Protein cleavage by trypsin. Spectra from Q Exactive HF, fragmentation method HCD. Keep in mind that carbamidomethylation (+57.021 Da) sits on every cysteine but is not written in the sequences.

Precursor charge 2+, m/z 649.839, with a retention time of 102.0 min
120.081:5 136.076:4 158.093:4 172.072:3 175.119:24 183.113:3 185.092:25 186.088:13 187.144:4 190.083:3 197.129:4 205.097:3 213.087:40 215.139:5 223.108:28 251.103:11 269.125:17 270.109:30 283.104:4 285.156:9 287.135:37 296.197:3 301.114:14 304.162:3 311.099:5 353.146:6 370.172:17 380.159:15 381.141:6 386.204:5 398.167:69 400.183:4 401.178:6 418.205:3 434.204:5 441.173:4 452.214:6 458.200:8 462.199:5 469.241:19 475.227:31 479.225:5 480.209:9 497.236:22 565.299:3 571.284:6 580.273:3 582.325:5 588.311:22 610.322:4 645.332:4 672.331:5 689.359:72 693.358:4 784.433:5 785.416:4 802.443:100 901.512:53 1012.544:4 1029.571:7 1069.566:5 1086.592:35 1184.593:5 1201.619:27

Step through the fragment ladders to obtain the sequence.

In neutral form, the 2+ precursor at m/z 649.839 has a mass of 1297.663 Da.

Here is the y series, read from the C-terminus and starting from water plus a proton (19.018):
y1 175.119: +156.101 = R
y2 304.162: +129.043 = E
y3 418.205: +114.043 = N
y4 475.227: +57.022 = G
y5 588.311: +113.084 = L/I
y6 689.359: +101.048 = T
y7 802.443: +113.084 = L/I
y8 901.512: +99.069 = V
y9 1029.571: +128.059 = Q
y10 1086.592: +57.021 = G
y11 1201.619: +115.027 = D
Intact peptide (MH+) less the final y ion: 97.05 = P

The b-ion series, read from the N-terminus, with a start of 1.007 (one proton):
b2 213.087: +212.080 = a gap that may be D + P (this step gives no order)
b3 270.109: +57.022 = G
b4 398.167: +128.058 = Q
b5 497.236: +99.069 = V
b6 610.322: +113.086 = L/I

The peptide assignment is PDGQVITIGNER, for which the calculated mass is 1297.663 Da. The steps do not tell L from I, so the letters chosen there are not shown by the ladders.

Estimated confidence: 99%
Peak annotations: 175.12 y_1+; 304.16 y_2+; 418.21 y_3+; 475.23 y_4+; 588.31 y_5+; 689.36 y_6+; 802.44 y_7+; 901.51 y_8+; 1029.57 y_9+; 1086.59 y_10+; 1201.62 y_11+; 213.09 b_2+; 270.11 b_3+; 398.17 b_4+; 497.24 b_5+; 610.32 b_6+; 158.09 y_1-NH3+; 287.14 y_2-NH3+; 401.18 y_3-NH3+; 458.20 y_4-NH3+; 571.28 y_5-NH3+; 672.33 y_6-NH3+; 784.43 y_7-H2O+; 785.42 y_7-NH3+; 1012.54 y_9-NH3+; 1069.57 y_10-NH3+; 1184.59 y_11-NH3+; 380.16 b_4-H2O+; 381.14 b_4-NH3+; 479.23 b_5-H2O+; 480.21 b_5-NH3+; 693.36 b_7-H2O+; 185.09 a_2+; 370.17 a_4+; 469.24 a_5+; 582.33 a_6+; 172.07 internal GN; 186.09 internal GQ; 187.14 internal IT-CO; 197.13 internal IT-H2O; 215.14 internal IT; 285.16 internal GQV; 301.11 internal DGQ; 386.20 internal TIGN; 400.18 internal DGQV